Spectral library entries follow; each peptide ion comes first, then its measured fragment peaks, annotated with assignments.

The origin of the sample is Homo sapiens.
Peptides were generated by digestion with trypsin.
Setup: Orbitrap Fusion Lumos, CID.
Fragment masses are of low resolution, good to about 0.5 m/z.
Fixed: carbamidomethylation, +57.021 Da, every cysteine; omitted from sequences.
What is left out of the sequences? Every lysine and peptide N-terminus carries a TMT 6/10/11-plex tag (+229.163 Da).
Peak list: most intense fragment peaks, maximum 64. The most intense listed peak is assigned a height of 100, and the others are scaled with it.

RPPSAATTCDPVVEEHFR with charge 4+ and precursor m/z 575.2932
230.1,1%
322.2,2% "y2"
323.0,1%
332.0,2%
350.4,1%
355.0,2%
376.3,1%
393.4,1%
399.4,2%
405.4,1%
408.8,7% "y6^2"
431.8,1%
447.0,2%
456.0,3% "b7^2"
459.3,5% "y3"
460.3,1% "y3 isotope"
462.2,22%
463.3,2%
474.1,1%
495.2,3%
497.6,3%
506.7,23% "b8^2 or y8^2"
507.3,17%
515.1,1%
528.0,2%
530.3,1%
541.1,4%
543.3,2%
543.9,2%
547.7,1%
557.6,2%
558.7,1%
562.4,1%
564.5,4% "y9^2"
566.7,2%
586.7,5% "b9^2"
588.3,5% "y4"
589.4,2% "y4 isotope"
635.0,3%
644.1,100% "b10^2 or y10^2"
650.6,1%
660.0,4%
692.4,3% "b11^2"
693.0,5%
699.5,1%
709.1,3%
717.4,13% "y5"
718.3,6% "y5 isotope"
719.3,1%
728.3,1%
741.9,7% "b12^2"
742.5,22%
791.8,5%
816.5,19% "y6 or y14^2"
817.4,12%
818.4,1%
856.4,2%
915.6,1%
916.5,1%
921.1,4%
992.7,1%
994.7,1%
1012.6,2%
1013.6,2%
Conf.: high, 99%

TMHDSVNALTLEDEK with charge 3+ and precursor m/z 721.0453
376.4,23% "y1"
377.4,4% "y1 isotope"
401.4,4% "b5^2"
442.0,4%
447.4,14%
505.4,17% "y2"
506.5,4% "y2 isotope"
508.0,20% "b7^2"
530.0,5%
543.6,77% "b8^2"
544.5,8%
560.5,6%
574.4,12% "y8^2"
586.1,13%
591.5,5%
600.1,58% "b9^2"
620.4,41% "y3"
621.4,14% "y3 isotope"
623.9,4%
641.7,100%
650.7,51% "b10^2"
651.6,4%
654.4,4%
683.7,4%
684.5,5%
685.5,7%
687.5,31%
689.5,9%
695.6,4%
698.2,66%
699.3,10%
700.1,5%
703.5,6%
705.0,40%
706.7,6%
707.4,11%
709.6,19%
712.4,10%
731.5,6% "y4-H2O"
745.5,4%
749.5,48% "y4"
750.5,26% "y4 isotope"
755.4,25%
757.6,4%
763.1,5%
771.8,76% "b12^2"
788.6,5%
801.8,12%
829.4,32%
858.6,17%
862.5,24% "y5"
863.6,17% "y5 isotope"
868.6,6%
885.1,4%
893.4,6% "b14^2"
894.1,46%
900.5,4% "b6"
916.5,4%
963.6,27% "y6"
964.6,21% "y6 isotope"
1076.7,6% "y7"
1077.8,6%
1111.7,4%
1199.7,4%
Conf.: high, 99%